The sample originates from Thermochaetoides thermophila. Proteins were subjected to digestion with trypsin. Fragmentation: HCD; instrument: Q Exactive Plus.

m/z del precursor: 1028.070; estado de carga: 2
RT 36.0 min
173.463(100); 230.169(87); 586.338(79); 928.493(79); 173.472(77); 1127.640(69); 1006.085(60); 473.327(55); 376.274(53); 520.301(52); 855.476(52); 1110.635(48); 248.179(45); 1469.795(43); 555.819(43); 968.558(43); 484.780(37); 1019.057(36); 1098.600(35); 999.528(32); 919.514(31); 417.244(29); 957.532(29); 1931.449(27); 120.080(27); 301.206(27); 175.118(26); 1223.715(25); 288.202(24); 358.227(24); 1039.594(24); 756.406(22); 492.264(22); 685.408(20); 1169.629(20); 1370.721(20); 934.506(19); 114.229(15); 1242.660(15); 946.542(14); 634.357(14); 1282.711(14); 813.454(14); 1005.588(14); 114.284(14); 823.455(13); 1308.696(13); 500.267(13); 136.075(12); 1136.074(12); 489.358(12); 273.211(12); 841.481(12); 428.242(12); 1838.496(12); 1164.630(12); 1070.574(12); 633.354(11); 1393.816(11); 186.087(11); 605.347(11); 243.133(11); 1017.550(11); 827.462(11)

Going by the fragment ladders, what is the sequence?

A precursor at m/z 1028.070 with charge 2+ means a neutral mass of 2054.125 Da.

y fragments, read from the C-terminus, starting with one water and one proton (19.018):
y1 175.118: +156.100 = R
y2 288.202: +113.084 = L/I
y3 417.244: +129.042 = E
y(n) 957.532: +540.288 = a gap, left open
y(n) 1127.640: +170.108 = a gap (could be A + V, or G + L/I, in either order)
y(n) 1242.660: +115.020 = D
y(n) 1370.721: +128.061 = Q
y(n) 1469.795: +99.074 = V
Mass difference, last y ion to MH+: 585.34 = a gap, left open

b ladder from the N-terminus, baseline proton = 1.007:
b1 301.206: +300.199 = A with the terminal +229.16
b2 358.227: +57.021 = G
b4 586.338: +228.111 = a gap (could be D + L/I, or E + V, or M + P, in either order)
b5 685.408: +99.070 = V
b6 813.454: +128.046 = Q
b7 928.493: +115.039 = D
b8 999.528: +71.035 = A
b9 1098.600: +99.072 = V
b10 1169.629: +71.029 = A
b11 1282.711: +113.082 = L/I

b 1282.711 plus y 417.244 differs from the neutral mass plus two protons by 356.18 = a gap, left open

Sequence with mass gaps: [TMT6plex]-AG{228.111}VQDAVAL{356.18}ELR. I and L are not distinguished.

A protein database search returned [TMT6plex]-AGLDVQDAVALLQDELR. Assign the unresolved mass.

228.111 = LD (calculated 228.111)
356.18 = LQD (calculated 356.170)
Its calculated mass is 2054.121 Da, and the precursor gives 2054.125.

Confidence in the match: very strong
Peak identities: 175.118 (y1); 230.169 (tag ion); 243.133 (internal-EL); 273.211 (a1); 288.202 (y2); 301.206 (b1); 358.227 (b2); 417.244 (y3); 586.338 (b4); 685.408 (b5); 813.454 (b6); 928.493 (b7); 957.532 (y8); 999.528 (b8); 1019.057 (p-H2O(2+)); 1098.600 (b9); 1127.640 (y10); 1169.629 (b10); 1242.660 (y11); 1282.711 (b11); 1370.721 (y12); 1469.795 (y13)